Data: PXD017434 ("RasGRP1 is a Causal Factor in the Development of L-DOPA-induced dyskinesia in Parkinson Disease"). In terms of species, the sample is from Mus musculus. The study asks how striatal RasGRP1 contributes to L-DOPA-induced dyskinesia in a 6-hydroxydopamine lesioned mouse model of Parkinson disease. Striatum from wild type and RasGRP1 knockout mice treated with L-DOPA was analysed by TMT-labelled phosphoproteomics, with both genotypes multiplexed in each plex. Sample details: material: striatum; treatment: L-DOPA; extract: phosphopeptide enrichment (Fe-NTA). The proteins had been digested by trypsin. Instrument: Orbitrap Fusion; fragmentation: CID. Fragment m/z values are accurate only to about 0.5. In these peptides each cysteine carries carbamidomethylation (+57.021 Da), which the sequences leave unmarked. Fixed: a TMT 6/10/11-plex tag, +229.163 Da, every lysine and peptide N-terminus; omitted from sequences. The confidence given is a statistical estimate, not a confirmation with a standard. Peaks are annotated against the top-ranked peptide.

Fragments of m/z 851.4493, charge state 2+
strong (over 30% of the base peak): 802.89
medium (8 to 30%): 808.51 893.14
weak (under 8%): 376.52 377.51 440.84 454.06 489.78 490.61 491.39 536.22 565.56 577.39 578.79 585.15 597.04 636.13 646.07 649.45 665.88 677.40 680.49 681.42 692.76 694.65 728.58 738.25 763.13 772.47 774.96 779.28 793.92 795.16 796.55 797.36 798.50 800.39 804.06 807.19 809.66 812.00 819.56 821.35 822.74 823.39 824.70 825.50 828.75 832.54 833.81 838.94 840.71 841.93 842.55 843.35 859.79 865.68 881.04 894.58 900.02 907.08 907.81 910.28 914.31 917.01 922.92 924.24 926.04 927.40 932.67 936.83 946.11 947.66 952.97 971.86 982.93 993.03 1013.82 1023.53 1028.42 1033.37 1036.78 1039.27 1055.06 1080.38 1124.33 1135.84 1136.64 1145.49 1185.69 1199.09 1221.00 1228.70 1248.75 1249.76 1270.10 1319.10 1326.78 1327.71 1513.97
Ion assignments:
ion	m/z
precursor-H3PO4++	802.89
y(5)	808.51
y(1)	376.52
b(5)-H3PO4	681.42
y(2)	491.39
b(4)	680.49
precursor-H2O++	842.55
y(1) isotope	377.51
Best candidate: GS[+79.9663]LIVDMVSDK
Reliability: 0.99
Could also be: -
Calculated mass: 1700.8826 Da
Share of listed intensity explained: 37%
Source protein: Glutamate receptor ionotropic, NMDA 2A (Grin2a, P35436)
Organism: Mus musculus
Residues whose order the peaks leave open: G1-I4, V5-D6, M7-S9